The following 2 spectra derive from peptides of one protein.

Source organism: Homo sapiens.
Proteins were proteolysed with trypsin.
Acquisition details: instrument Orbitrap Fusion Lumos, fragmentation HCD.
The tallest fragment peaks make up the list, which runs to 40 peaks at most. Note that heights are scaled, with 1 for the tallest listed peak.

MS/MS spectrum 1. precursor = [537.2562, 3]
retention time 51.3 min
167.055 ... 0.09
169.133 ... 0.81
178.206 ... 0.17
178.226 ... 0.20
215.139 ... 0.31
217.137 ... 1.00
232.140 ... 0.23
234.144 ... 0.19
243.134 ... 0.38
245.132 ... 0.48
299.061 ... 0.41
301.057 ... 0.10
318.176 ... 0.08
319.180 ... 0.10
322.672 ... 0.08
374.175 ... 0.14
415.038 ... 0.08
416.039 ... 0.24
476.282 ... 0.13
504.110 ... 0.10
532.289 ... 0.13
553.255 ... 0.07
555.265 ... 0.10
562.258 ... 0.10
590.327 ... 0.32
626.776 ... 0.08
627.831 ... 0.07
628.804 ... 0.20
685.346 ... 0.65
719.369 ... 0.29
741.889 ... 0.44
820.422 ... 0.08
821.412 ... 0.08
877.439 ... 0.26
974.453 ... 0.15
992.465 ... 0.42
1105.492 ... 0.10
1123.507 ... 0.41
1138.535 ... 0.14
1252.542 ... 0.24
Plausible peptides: {"LMIEMDGTENK(gg)SK": "99%"}
Fragment assignments:
- 217.137: a2
- 245.132: b2
- 992.465: y8
- 1123.507: y9
- 243.134: internal IE
- 590.327: y4
- 215.139: internal IE-CO
- 719.369: y5
- 877.439: y7
- 1252.542: y10
- 234.144: y2
- 974.453: y8-H2O
- 374.175: internal MIE
- 476.282: y3
- 1105.492: y9-H2O
- 562.258: y9++
- 820.422: y6
- 626.776: y10++
- 553.255: y9-H2O++

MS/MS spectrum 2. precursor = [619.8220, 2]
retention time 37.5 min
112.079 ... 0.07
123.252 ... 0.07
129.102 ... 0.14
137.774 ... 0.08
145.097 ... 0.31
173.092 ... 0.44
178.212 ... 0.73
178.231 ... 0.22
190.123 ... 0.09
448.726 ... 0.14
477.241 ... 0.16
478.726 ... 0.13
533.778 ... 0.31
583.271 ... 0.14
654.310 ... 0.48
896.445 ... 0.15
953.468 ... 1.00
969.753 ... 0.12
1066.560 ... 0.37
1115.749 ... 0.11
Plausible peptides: {"TAIGK(gg)AGYTDK": "99%"}
Fragment assignments:
- 953.468: y8
- 654.310: y6
- 173.092: b2
- 1066.560: y9
- 533.778: y9++
- 145.097: a2
- 477.241: y8++
- 896.445: y7
- 448.726: y7++
- 583.271: y5
- 129.102: y1-H2O

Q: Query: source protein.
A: Alpha-enolase (ENO1, P06733).

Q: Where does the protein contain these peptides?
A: LMIEMDGTENKSK (93-105), TAIGKAGYTDK (229-239).

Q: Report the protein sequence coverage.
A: The covered part amounts to 24 of 434 residues (6%).